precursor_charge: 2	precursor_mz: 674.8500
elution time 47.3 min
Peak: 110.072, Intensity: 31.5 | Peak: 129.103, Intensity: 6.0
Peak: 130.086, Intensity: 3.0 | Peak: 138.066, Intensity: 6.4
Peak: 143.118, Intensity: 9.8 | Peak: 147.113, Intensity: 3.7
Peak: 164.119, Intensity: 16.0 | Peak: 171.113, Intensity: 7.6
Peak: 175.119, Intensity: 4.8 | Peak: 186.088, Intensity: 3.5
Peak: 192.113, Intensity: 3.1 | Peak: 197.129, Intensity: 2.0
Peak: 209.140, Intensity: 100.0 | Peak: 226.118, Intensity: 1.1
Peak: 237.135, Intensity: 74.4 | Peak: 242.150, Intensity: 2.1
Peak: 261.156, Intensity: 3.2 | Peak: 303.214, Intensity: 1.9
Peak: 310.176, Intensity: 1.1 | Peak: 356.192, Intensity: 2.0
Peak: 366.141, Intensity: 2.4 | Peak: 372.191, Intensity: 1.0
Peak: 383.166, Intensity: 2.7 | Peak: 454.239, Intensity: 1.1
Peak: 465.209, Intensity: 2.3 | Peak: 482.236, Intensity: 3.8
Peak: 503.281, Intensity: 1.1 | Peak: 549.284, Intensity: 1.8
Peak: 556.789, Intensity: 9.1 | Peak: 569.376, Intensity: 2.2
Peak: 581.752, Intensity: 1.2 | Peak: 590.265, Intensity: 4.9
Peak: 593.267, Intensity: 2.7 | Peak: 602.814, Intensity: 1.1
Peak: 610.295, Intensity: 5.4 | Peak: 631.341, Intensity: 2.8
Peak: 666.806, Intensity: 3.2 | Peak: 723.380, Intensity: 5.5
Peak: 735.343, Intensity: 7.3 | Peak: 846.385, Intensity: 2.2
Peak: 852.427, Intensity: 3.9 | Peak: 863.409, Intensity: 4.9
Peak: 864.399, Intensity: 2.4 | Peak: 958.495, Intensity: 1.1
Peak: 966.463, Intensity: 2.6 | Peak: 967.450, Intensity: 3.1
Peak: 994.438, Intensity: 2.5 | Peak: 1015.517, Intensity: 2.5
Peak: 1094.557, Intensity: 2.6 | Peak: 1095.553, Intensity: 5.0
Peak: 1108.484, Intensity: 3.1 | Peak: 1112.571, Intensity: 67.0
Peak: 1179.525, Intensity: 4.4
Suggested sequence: HVPGGGNVQIQ(+0.98)NK (85%) / HVPGGGNVQ(+0.98)IQNK (5%) / HVPGGGNVQIQN(+0.98)K (5%)
The fragments leave the site open.
Modified residues: deamidation on Q11; Calculated mass: 1347.6895 Da; Precursor error: -3.0 ppm; Bond coverage: 7 of 12; Source protein: Microtubule-associated protein 4 (MAP4, P27816); Residues: 1016-1028; Taxon: Homo sapiens; Observed mass: 1347.685 Da; Residues the ladder does not order: H1-V2, G5-V8, I10-Q11
Fragment annotation (best match): {"147.113": "y(1)", "261.156": "y(2)", "503.281": "y(4)", "631.341": "y(5)", "958.495": "y(9)", "1015.517": "y(10)", "1112.571": "y(11)", "556.789": "y(11)^2", "237.135": "b(2)", "129.103": "y(1)-H2O", "130.086": "y(1)-NH3", "1095.553": "y(11)-NH3", "209.140": "a(2)", "197.129": "int VP", "242.150": "int QI", "383.166": "int PGGGN", "482.236": "int PGGGNV", "110.072": "Imm-H"}

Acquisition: The biological material was derived from Homo sapiens. Experimental condition: material: cells; extract: HLA class I bound peptides (immunoprecipitation); fraction: SCX fraction 2. The method of fragmentation was HCD.